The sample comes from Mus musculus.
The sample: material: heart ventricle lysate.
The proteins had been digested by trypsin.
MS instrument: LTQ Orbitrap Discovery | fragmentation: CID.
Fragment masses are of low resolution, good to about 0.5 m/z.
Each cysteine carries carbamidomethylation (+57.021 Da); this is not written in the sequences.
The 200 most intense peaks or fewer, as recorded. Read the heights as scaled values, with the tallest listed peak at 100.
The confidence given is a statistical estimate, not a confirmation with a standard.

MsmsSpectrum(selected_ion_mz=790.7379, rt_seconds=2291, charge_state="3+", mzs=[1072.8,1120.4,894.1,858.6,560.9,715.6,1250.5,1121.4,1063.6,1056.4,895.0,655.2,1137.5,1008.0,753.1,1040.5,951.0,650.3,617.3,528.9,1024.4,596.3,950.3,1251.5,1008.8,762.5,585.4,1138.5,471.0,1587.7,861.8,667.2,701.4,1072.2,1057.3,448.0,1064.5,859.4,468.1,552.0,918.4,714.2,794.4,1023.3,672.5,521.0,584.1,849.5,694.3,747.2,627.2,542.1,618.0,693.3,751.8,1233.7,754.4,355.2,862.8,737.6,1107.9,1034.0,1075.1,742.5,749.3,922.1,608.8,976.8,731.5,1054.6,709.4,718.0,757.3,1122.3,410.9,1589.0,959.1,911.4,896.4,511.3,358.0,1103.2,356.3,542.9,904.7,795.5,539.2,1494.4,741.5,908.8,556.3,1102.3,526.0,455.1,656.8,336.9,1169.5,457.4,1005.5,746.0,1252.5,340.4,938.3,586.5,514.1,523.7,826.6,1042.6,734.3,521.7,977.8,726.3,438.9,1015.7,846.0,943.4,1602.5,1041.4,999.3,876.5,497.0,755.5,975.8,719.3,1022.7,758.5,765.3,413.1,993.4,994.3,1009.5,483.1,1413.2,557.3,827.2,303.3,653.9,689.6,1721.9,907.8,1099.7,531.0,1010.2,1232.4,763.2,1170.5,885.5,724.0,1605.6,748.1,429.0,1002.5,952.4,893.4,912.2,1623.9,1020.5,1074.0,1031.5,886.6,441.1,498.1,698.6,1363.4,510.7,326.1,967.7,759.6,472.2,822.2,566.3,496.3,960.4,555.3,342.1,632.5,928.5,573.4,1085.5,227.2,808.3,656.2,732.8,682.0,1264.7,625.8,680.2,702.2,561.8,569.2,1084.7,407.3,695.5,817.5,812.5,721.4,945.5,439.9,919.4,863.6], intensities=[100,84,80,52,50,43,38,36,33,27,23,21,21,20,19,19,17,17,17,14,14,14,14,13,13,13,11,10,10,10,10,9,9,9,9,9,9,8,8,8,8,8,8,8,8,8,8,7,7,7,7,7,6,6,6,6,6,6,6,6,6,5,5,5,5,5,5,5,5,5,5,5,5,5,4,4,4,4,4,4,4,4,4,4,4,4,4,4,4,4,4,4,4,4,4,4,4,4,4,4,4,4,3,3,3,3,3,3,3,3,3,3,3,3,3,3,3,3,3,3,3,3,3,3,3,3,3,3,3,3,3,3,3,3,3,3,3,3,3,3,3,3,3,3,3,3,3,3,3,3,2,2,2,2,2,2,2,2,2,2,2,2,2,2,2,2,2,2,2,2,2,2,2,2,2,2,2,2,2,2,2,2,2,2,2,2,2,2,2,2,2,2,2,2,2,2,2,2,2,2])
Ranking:
1. LIEDLAKPGAELPEEDEAM[+15.9949]KR, probability 99%
Molecular formula: C101H168N26O37S; Calculated monoisotopic mass: 2369.1784 Da; Error: +5.7 ppm; Matched intensity: 44%; Species: Mus musculus; Residues the ladder does not order: P8-E11, E17-R21
Peak assignments:
448.0  y7^2
471.0  b4
584.1  b5
596.3  y16^3
650.3  y5
655.2  b6
656.2  b6 isotope
715.6  y19^3
753.1  y20^3
858.6  y15^2
894.1  y16^2 or y7
950.3  y17^2
1008.0  y18^2
1023.3  y8
1063.6  y19-18^2
1072.8  y19^2
1120.4  y9
1121.4  y9 isotope
1137.5  b11
1138.5  b11 isotope
1250.5  b12
1251.5  b12 isotope
1587.7  y14
1605.6  b15